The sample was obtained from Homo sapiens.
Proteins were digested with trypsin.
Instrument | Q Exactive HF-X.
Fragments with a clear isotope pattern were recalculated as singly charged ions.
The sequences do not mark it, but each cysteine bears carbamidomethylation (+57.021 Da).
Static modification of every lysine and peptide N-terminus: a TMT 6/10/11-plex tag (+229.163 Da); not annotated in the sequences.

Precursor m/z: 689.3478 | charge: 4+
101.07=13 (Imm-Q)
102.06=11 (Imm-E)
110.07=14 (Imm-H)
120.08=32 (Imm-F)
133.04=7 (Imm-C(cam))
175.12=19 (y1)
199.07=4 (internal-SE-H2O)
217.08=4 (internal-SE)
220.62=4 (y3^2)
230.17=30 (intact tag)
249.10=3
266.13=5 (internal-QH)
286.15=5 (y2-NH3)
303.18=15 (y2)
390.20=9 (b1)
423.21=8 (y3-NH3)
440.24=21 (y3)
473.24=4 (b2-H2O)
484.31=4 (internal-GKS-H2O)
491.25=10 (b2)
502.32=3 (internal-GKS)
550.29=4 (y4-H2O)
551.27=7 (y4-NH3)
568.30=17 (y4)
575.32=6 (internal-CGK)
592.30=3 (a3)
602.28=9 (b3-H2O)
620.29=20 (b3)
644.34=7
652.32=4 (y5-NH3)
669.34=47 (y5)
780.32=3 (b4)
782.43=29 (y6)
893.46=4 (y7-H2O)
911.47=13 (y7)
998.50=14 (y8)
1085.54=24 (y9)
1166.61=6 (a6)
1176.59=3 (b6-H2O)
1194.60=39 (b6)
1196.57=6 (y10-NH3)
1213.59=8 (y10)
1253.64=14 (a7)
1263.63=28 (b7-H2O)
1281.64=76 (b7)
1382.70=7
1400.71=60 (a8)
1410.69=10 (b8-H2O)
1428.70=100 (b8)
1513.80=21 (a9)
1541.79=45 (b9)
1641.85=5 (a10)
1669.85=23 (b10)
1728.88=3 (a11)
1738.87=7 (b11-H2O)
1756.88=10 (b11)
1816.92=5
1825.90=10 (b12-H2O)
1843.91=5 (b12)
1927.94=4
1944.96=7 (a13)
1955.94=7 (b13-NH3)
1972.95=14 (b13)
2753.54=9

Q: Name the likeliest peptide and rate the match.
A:
1) CTECGKSFIQSSELTQHQR	0.99

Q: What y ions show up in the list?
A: y1, y2, y3, y4, y5, y6, y7, y8, y9 and y10.

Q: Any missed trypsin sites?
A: 1 missed, following K6.

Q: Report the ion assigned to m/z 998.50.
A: m/z 998.50 = y8; the last 8 residues (SELTQHQR), charge 1+.